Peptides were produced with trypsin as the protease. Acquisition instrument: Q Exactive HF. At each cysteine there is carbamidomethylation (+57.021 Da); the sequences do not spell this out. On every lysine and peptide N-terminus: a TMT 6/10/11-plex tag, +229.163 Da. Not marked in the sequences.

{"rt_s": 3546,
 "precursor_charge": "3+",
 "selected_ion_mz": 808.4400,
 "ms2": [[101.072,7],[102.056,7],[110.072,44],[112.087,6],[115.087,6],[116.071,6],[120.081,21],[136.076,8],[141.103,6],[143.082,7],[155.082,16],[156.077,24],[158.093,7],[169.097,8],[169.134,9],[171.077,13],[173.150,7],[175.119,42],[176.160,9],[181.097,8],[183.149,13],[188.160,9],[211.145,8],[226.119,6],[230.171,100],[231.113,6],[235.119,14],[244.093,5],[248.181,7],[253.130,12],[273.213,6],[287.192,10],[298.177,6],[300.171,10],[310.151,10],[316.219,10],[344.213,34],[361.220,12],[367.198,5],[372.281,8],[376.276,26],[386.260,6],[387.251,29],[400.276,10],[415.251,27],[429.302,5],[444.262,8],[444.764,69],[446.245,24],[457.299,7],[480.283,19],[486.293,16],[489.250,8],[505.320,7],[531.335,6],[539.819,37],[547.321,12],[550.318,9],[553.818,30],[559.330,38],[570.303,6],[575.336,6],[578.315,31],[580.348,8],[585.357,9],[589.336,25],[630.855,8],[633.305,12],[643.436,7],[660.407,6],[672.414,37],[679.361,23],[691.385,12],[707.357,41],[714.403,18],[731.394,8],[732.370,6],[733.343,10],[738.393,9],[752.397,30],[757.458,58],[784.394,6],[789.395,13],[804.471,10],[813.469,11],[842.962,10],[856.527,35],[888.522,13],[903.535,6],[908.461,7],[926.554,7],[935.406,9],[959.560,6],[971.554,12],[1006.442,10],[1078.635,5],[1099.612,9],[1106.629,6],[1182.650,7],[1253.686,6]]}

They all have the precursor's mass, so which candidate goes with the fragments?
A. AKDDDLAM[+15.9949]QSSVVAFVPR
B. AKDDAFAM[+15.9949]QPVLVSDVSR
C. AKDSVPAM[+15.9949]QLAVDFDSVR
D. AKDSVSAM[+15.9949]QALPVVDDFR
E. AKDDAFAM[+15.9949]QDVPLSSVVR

AKDDAFAM[+15.9949]QDVPLSSVVR (E).

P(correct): 99%
Peak assignments:
  175.119 y1
  547.321 y5
  660.407 y6
  757.458 y7
  856.527 y8
  971.554 y9
  1099.612 y10
  387.251 b3^2+
  888.522 b4
  444.764 b4^2+
  959.560 b5
  480.283 b5^2+
  1106.629 b6
  553.818 b6^2+
  589.336 b7^2+
  784.394 b10^2+
  158.093 y1-NH3
  1182.650 y11-CH4SO
  1253.686 y12-CH4SO
  273.213 a1
  1078.635 a6
  298.177 int(PLS)
  101.072 imm. Q
  112.087 imm. R-NH3
  120.081 imm. F
  230.171 tag ion